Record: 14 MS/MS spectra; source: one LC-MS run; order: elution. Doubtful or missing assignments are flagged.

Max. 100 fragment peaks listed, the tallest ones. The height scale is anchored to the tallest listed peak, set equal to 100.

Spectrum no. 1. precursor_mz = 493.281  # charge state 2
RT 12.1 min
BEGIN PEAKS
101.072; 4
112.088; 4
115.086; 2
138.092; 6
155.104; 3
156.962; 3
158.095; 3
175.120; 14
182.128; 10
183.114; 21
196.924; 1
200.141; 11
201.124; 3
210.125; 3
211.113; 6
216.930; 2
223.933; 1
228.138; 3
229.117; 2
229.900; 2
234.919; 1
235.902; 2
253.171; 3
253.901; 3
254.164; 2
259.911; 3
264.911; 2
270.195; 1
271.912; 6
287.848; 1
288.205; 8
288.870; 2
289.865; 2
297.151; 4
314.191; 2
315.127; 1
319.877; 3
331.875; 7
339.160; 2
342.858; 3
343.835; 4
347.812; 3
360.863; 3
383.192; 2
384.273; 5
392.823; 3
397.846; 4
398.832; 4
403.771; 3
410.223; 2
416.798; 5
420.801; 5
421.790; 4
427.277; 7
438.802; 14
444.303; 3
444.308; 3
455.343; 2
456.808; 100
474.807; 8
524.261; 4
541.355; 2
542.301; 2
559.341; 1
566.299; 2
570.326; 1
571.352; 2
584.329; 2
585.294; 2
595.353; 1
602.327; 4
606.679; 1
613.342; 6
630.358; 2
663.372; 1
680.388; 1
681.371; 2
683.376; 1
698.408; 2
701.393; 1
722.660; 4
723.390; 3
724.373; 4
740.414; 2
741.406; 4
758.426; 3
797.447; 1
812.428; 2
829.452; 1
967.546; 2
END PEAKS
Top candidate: QVQADIRR (80%)
Marked peaks: 101.072 a1, 112.088 R-17 immonium, 158.095 y1-17, 175.120 y1, 200.141 a2, 210.125 b2-18, 228.138 b2, 314.191 y2-17, 339.160 b3-17, 427.277 y3-17, 444.303 y3, 542.301 y4-17, 559.341 y4, 613.342 y5-17, 630.358 y5, 740.414 y6-18, 741.406 y6-17, 758.426 y6

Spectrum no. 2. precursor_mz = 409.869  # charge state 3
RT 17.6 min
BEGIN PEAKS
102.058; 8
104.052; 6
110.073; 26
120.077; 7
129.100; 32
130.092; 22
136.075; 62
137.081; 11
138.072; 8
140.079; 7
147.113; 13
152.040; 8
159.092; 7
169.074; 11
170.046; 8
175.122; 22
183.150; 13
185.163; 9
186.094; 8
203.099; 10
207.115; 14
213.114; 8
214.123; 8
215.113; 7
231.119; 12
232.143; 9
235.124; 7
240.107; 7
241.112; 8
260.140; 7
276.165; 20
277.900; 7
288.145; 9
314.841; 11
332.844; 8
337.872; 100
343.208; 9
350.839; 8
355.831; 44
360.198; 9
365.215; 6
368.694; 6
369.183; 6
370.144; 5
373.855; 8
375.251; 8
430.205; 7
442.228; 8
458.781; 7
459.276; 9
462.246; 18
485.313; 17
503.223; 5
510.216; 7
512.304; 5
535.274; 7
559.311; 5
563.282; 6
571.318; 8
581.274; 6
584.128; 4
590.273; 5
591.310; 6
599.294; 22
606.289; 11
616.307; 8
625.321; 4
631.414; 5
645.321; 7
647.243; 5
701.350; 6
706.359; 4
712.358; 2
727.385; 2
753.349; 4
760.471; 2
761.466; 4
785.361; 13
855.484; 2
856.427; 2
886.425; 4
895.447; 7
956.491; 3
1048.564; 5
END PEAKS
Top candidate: GQGVTWHGETR (45%)
Marked peaks: 110.073 H immonium, 159.092 W immonium, 175.122 y1, 215.113 a3, 276.165 y2, 581.274 y5-18, 599.294 y5, 785.361 y6, 886.425 y7

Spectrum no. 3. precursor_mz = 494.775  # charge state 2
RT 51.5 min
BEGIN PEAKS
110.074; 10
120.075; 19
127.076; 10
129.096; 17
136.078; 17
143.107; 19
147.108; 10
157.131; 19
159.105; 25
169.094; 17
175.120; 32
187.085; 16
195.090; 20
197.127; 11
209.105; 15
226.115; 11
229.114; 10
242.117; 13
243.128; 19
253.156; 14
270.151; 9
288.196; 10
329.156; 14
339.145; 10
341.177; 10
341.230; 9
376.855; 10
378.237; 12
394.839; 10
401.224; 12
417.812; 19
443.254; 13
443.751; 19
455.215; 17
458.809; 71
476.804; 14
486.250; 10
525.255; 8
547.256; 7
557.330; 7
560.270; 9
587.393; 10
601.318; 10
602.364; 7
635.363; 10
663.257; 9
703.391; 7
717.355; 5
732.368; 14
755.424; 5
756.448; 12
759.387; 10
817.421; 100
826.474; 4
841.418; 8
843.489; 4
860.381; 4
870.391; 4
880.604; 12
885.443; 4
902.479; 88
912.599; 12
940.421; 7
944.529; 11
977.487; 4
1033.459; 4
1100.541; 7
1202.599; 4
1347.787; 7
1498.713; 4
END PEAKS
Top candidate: unidentified

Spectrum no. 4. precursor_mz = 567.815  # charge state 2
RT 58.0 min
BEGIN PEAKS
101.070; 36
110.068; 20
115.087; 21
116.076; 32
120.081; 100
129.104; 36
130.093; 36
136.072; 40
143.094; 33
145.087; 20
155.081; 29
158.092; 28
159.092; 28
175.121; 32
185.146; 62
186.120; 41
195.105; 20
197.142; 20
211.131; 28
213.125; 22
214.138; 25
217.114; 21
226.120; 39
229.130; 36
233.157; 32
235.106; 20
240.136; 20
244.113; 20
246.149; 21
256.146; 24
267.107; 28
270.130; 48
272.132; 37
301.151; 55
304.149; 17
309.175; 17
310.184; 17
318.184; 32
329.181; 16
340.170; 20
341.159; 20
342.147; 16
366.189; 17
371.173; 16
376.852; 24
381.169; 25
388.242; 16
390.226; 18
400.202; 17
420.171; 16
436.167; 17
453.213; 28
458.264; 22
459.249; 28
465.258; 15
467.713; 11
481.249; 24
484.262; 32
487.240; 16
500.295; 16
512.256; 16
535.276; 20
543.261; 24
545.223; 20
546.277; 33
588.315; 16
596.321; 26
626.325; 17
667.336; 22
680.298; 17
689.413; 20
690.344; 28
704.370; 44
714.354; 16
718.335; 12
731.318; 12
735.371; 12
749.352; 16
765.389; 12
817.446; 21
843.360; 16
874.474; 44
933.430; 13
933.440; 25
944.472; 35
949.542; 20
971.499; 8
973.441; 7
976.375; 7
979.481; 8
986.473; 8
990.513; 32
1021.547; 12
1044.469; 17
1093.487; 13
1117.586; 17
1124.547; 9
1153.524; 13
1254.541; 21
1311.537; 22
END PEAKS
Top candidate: LFGLSAASAAAR (85%)
Matched intensity: 16% | Source protein: Predicted metalloendopeptidase (Cgl0155, Q8NTZ7)
Marked peaks: 120.081 F immonium, 158.092 y1-17, 175.121 y1, 229.130 y2-17, 309.175 y7^2, 318.184 b3, 500.295 b5-18, 704.370 y8, 817.446 y9, 874.474 y10, 1021.547 y11

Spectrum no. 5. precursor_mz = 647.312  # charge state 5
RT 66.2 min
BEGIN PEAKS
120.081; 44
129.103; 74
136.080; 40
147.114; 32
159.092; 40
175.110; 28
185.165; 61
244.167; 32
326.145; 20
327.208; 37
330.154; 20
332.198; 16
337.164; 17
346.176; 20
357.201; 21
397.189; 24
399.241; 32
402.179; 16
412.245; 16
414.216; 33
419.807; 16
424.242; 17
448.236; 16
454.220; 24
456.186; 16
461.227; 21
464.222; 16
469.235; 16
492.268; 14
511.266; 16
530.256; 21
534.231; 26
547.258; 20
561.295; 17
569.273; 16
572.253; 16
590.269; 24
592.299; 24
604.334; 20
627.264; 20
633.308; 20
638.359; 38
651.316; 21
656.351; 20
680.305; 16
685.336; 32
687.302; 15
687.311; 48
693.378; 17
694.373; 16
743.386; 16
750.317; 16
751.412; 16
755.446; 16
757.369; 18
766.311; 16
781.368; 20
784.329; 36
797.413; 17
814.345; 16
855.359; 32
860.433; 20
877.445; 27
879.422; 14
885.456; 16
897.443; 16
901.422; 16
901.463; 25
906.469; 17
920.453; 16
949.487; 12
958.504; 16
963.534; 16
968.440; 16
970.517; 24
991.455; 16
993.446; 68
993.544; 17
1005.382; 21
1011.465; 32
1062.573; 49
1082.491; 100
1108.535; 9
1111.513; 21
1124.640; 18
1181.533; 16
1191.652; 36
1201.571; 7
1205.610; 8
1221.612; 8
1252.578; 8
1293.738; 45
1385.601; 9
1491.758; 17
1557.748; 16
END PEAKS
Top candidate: no confident match

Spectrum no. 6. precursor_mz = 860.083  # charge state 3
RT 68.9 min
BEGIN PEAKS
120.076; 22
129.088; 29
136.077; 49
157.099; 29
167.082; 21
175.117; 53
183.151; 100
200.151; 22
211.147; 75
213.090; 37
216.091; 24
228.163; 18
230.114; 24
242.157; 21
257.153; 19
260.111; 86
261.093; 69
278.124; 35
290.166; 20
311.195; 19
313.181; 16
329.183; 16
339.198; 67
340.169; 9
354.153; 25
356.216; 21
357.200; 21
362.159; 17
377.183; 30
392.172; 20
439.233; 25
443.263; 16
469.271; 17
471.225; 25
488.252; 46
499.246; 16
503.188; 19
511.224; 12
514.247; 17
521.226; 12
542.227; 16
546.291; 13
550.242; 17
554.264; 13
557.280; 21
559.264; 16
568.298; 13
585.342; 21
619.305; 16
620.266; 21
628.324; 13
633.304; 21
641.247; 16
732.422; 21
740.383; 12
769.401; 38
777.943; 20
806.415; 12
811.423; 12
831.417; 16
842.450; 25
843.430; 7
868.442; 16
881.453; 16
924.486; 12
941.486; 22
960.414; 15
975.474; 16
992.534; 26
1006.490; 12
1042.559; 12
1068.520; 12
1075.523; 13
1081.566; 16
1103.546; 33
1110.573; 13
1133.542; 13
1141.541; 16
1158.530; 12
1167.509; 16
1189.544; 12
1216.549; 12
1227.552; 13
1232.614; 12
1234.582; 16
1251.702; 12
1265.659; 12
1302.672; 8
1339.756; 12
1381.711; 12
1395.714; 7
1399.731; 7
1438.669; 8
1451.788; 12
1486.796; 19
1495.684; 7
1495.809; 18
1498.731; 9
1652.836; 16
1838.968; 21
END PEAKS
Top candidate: no peptide assigned

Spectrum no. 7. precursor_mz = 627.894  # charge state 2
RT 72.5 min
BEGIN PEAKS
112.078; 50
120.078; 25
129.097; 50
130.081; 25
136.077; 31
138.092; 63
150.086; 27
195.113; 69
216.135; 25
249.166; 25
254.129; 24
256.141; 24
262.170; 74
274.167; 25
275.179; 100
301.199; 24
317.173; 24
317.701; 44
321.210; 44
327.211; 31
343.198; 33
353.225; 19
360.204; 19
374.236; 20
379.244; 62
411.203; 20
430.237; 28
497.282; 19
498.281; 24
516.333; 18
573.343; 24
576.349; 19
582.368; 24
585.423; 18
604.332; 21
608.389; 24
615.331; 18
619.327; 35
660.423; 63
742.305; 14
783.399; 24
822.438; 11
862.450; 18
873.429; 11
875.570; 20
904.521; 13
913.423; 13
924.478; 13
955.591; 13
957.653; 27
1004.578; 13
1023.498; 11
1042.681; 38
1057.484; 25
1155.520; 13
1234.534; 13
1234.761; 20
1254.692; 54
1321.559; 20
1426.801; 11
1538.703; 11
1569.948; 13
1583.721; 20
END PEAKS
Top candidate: unidentified

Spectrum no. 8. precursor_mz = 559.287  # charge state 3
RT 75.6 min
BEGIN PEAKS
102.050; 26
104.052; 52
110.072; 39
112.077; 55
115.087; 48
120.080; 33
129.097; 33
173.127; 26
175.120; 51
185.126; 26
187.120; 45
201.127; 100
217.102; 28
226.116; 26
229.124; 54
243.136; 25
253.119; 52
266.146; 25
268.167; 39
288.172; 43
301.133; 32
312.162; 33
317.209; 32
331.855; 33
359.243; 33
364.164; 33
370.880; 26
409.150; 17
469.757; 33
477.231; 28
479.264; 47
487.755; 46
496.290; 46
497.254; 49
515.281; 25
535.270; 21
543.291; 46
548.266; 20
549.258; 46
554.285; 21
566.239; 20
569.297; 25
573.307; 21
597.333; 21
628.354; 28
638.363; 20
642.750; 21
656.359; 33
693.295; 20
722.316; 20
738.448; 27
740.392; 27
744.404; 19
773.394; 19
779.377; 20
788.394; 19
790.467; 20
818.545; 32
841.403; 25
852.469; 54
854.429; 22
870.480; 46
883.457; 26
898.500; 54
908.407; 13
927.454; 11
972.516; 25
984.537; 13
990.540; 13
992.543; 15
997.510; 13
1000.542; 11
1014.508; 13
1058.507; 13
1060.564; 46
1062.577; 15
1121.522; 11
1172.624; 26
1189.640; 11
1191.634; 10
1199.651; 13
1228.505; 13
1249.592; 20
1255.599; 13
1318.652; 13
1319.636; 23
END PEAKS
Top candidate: not identified

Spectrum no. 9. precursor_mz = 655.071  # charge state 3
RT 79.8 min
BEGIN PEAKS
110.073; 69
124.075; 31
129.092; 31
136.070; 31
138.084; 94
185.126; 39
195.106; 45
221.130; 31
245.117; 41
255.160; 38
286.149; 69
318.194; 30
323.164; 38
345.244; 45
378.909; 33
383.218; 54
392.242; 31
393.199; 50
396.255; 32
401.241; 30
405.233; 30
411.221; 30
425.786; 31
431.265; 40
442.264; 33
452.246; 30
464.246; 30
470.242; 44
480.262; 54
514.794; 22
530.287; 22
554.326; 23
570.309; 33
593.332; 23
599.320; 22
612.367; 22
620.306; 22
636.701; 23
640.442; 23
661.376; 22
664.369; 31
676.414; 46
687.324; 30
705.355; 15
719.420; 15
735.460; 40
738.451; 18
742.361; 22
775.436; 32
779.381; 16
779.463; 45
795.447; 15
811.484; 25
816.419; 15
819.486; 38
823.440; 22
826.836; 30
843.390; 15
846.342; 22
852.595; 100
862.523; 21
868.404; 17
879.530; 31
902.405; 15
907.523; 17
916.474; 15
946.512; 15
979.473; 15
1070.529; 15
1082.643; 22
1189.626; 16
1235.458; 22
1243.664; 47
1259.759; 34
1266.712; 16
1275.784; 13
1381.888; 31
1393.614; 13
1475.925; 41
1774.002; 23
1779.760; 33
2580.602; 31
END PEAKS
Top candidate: unassigned

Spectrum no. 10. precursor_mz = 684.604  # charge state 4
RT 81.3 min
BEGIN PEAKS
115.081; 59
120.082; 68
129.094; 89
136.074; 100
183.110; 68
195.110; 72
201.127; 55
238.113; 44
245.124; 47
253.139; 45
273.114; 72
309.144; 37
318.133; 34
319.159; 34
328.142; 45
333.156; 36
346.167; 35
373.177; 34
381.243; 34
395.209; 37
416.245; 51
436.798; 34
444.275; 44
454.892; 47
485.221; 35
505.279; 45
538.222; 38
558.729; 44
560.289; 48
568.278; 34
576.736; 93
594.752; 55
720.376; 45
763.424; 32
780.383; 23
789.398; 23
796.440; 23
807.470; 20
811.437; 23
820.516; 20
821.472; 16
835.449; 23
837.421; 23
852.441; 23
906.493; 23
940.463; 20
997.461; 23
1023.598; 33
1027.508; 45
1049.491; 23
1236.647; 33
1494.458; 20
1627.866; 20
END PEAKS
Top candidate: none found

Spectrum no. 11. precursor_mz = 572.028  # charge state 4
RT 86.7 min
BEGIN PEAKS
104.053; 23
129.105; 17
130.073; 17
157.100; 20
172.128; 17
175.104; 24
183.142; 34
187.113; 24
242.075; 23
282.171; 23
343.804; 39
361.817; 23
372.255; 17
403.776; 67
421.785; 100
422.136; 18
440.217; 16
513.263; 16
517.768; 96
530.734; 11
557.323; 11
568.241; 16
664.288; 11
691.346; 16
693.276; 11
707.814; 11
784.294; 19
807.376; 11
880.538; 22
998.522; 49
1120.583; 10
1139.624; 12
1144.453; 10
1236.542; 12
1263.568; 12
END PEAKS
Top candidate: no confident match

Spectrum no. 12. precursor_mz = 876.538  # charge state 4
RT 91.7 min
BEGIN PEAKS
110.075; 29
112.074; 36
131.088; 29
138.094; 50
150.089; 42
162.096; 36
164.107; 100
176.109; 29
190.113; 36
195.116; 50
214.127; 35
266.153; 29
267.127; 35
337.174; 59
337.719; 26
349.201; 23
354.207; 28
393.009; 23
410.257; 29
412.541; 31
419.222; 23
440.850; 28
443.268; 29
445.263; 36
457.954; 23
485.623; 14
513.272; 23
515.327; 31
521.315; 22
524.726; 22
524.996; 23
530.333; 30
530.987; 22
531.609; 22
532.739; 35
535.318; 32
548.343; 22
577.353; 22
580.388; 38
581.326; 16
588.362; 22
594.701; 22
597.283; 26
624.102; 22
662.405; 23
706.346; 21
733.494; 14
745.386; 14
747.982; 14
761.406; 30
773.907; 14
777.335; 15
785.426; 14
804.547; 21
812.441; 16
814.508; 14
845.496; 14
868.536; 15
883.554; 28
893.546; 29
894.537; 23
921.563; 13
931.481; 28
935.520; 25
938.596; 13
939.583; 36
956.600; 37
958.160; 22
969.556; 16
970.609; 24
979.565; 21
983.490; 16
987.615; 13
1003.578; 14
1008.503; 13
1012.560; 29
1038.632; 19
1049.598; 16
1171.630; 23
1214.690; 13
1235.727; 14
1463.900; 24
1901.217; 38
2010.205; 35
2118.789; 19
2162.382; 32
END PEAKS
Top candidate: no confident match

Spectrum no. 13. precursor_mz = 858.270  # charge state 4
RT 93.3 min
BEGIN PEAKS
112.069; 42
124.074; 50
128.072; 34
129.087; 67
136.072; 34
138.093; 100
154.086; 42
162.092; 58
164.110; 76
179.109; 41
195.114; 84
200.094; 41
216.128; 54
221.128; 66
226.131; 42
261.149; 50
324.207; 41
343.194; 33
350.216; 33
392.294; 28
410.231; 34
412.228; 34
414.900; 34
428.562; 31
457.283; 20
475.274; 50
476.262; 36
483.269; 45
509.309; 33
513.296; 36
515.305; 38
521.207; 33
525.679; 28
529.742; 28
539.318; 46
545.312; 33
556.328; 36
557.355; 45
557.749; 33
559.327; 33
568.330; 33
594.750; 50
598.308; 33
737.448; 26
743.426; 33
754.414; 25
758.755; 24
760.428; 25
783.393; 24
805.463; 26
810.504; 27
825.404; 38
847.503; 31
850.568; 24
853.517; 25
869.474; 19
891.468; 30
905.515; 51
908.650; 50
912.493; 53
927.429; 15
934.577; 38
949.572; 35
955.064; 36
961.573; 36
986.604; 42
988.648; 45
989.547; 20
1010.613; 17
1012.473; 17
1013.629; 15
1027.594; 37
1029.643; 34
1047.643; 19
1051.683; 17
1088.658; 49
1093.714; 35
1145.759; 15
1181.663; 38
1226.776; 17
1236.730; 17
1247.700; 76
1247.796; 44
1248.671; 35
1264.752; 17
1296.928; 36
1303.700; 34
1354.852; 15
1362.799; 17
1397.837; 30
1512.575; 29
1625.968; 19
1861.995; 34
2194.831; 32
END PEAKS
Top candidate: none found

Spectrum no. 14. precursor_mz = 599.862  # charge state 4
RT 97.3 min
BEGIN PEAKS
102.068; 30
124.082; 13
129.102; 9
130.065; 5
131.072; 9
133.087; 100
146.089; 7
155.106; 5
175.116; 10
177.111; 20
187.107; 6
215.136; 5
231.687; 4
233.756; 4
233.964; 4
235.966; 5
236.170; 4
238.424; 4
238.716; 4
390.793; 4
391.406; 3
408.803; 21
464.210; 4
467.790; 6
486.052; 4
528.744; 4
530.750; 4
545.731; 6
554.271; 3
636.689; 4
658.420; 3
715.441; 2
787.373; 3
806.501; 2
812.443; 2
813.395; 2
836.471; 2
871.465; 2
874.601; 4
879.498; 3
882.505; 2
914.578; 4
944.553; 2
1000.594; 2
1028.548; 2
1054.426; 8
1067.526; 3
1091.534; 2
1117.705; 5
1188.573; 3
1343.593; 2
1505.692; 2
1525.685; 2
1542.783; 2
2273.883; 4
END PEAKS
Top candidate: unidentified

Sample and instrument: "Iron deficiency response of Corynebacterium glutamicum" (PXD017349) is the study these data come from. Material from Corynebacterium glutamicum ATCC 13032 was analysed. The study examines how the soil bacterium Corynebacterium glutamicum adjusts its proteome to iron limitation during growth in glucose minimal medium. Wild-type cells were grown with regular (36 µM) or low (1 µM) iron in biological triplicates, with technical replicates, and harvested in late exponential phase. They were analysed by shotgun nanoLC-MS/MS and SWATH-MS quantification. Cells disrupted by bead beating; soluble proteins digested in solution with trypsin; ultrafiltered through a 10 kDa filter; nanoLC-MS/MS shotgun (DDA) and SWATH-MS on a TripleTOF 6600. Recorded for this sample: strain: ATCC 13032; genotype: wild type; material: cells; medium: glucose minimal medium; time: late exponential phase; treatment: regular iron; dose: 36 µM iron. The digest was prepared with trypsin. Instrument | TripleTOF 6600.